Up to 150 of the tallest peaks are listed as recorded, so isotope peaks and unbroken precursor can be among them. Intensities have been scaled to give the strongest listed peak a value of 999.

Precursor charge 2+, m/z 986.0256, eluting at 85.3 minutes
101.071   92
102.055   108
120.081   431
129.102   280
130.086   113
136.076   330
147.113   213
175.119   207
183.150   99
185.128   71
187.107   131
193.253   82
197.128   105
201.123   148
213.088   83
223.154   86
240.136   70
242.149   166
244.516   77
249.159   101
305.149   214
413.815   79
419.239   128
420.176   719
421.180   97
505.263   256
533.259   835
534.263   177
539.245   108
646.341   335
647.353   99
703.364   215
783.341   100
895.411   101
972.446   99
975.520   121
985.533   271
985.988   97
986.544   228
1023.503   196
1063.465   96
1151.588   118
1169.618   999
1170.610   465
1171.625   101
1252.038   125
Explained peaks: 147.113 = y1+; 1169.618 = y11+; 305.149 = b2+; 420.176 = b3+; 533.259 = b4+; 646.341 = b5+; 703.364 = b6+; 129.102 = y1-H2O+; 130.086 = y1-NH3+; 505.263 = a4+; 197.128 = VP internal; 539.245 = PPGASE internal; 102.055 = immonium E; 136.076 = immonium Y; 421.180 = b3+ M+1; 534.263 = b4+ M+1
Possible peptides: {"[Formyl]-LYDILGVPPGASENELKK": "40%"}

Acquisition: The sample comes from Homo sapiens. Sample conditions: strain: VCaP; material: prostate cancer cell line. The sample was digested using trypsin. MS2 spectra: HCD, acquired on Q Exactive Plus.